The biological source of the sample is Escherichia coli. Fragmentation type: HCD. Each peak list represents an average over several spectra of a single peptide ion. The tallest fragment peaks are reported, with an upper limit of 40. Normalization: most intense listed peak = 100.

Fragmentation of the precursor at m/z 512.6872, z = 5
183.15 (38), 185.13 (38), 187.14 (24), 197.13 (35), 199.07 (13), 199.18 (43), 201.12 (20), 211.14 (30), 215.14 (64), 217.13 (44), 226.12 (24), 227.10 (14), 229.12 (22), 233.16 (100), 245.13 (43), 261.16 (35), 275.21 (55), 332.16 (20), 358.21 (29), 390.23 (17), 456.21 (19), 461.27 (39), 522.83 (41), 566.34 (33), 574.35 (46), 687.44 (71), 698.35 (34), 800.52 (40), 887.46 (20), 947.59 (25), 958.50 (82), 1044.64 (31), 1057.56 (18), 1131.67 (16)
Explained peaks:
275.21 → y2+ +KK
390.23 → y3+ +D
461.27 → y4+ +A
574.35 → y5+ +L
687.44 → y6+ +L
800.52 → y7+ +I
947.59 → y8+ +F
1044.64 → y9+ +P
522.83 → y9++
1131.67 → y10+ +S
566.34 → y10++
261.16 → b2+ +FI
887.46 → b8+
958.50 → b9+ +A
1057.56 → b10+ +V
233.16 → a2+
185.13 → int(LA)
201.12 → int(VE-CO)
217.13 → int(PF-CO)
227.10 → int(PE)
229.12 → int(VE)
245.13 → int(PF)
332.16 → int(SPF)
358.21 → int(PFI)
456.21 → int(PETGA)
First choice: FINKPETGAVELESPFILLADKK - 0.99
PTMs: none; Intensity explained: 75%